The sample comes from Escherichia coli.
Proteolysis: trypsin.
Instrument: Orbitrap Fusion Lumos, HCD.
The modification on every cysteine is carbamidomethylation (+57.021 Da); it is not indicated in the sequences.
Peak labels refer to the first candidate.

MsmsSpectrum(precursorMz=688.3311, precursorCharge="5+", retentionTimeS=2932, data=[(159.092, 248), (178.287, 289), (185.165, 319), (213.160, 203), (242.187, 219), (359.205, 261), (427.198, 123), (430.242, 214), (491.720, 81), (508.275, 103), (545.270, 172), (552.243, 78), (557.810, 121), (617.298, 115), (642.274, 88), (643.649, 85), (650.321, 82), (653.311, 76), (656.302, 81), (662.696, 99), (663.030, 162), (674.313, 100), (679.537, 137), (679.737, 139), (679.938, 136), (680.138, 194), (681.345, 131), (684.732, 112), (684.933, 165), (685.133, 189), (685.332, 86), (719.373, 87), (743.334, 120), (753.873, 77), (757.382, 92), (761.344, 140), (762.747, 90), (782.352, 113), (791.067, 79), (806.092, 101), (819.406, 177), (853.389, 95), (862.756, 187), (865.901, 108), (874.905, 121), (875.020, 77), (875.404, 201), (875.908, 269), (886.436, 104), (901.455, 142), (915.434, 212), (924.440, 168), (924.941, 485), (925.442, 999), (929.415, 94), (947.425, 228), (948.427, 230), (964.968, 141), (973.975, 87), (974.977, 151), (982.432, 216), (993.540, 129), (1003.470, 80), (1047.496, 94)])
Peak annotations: -
Proposed peptide: no peptide assigned
Observed mass: 3436.619 Da